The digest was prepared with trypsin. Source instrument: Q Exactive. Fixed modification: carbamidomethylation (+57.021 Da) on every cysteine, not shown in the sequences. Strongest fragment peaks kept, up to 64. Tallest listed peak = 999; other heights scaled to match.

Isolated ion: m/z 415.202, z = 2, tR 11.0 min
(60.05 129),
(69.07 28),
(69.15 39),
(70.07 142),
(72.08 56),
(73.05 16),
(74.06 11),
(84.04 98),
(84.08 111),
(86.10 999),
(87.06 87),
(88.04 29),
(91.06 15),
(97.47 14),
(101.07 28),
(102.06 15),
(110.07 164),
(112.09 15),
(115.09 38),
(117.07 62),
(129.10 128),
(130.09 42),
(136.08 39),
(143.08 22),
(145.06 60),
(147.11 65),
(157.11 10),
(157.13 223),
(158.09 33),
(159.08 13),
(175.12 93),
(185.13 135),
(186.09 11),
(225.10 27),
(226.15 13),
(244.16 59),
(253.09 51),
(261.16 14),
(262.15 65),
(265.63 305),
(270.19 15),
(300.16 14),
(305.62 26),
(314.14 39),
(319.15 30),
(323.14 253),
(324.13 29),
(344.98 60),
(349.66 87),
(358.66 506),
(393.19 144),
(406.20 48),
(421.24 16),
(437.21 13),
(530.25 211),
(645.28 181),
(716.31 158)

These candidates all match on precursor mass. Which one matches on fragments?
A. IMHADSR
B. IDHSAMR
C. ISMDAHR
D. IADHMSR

D.

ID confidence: secure, 99%
Matched peaks:
mz,ion
175.12,y1
262.15,y2
393.19,y3
530.25,y4
265.63,y4++
645.28,y5
323.14,y5++
716.31,y6
358.66,y6++
185.13,b2
300.16,b3
437.21,b4
157.11,y1-H2O
158.09,y1-NH3
314.14,y5-H2O++
349.66,y6-H2O++
157.13,a2
406.20,prec-H2O++
225.10,internal DH-CO
253.09,internal DH
324.13,internal ADH
60.05,immonium S
86.10,immonium L/I
88.04,immonium D
110.07,immonium H
112.09,immonium R-NH3